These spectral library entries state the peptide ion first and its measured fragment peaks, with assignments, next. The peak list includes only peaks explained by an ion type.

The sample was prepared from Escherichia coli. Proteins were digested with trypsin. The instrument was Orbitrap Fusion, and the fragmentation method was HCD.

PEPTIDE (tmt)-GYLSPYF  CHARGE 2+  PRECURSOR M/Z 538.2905
m/z: 120.081; int: 32; label: imm(F)
m/z: 136.076; int: 10; label: imm(Y)
m/z: 166.086; int: 22; label: y1
m/z: 233.128; int: 33; label: internal-PY-CO
m/z: 261.123; int: 11; label: internal-PY
m/z: 287.198; int: 9; label: b1
m/z: 329.149; int: 9; label: y2
m/z: 422.266; int: 15; label: a2
m/z: 426.202; int: 5; label: y3
m/z: 450.261; int: 48; label: b2
m/z: 535.350; int: 13; label: a3
m/z: 563.344; int: 52; label: b3
m/z: 622.381; int: 16; label: a4
m/z: 632.366; int: 99; label: b4-H2O
m/z: 650.376; int: 100; label: b4
m/z: 729.417; int: 2; label: b5-H2O
m/z: 747.429; int: 2; label: b5
m/z: 882.496; int: 13; label: a6
m/z: 910.491; int: 6; label: b6
Probability correct: 0.95

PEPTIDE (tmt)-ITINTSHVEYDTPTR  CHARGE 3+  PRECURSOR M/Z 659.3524
m/z: 110.071; int: 100; label: imm(H)
m/z: 136.076; int: 25; label: imm(Y)
m/z: 175.119; int: 30; label: y1
m/z: 343.260; int: 21; label: b1
m/z: 356.193; int: 28; label: y3-NH3
m/z: 373.219; int: 16; label: y3
m/z: 444.308; int: 35; label: b2
m/z: 474.267; int: 90; label: y4
m/z: 489.785; int: 25; label: b7-H2O++
m/z: 498.791; int: 27; label: b7++
m/z: 557.392; int: 35; label: b3
m/z: 671.435; int: 45; label: b4
m/z: 752.356; int: 26; label: y6
m/z: 772.482; int: 30; label: b5
m/z: 831.520; int: 16; label: a6
m/z: 841.504; int: 42; label: b6-H2O
m/z: 859.514; int: 75; label: b6
m/z: 881.399; int: 71; label: y7
m/z: 979.536; int: 21; label: b7-NH3
m/z: 980.467; int: 53; label: y8
m/z: 1117.526; int: 13; label: y9
Probability correct: 0.99

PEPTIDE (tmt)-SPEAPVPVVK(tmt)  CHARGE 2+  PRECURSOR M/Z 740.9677
m/z: 169.133; int: 7; label: internal-PV-CO
m/z: 197.128; int: 6; label: internal-PV
m/z: 227.102; int: 8; label: internal-PE
m/z: 289.213; int: 19; label: a1
m/z: 298.139; int: 13; label: internal-PEA
m/z: 317.208; int: 43; label: b1
m/z: 376.281; int: 47; label: y1
m/z: 475.350; int: 25; label: y2
m/z: 515.309; int: 9; label: a3
m/z: 543.303; int: 33; label: b3
m/z: 586.345; int: 10; label: a4
m/z: 614.340; int: 38; label: b4
m/z: 671.471; int: 100; label: y4
m/z: 711.393; int: 8; label: b5
m/z: 731.960; int: 5; label: precursor-H2O++
m/z: 770.539; int: 5; label: y5
m/z: 782.466; int: 15; label: a6
m/z: 810.461; int: 30; label: b6
m/z: 867.591; int: 37; label: y6
m/z: 938.628; int: 11; label: y7
m/z: 1006.584; int: 13; label: b8
m/z: 1164.723; int: 22; label: y9
Probability correct: 0.99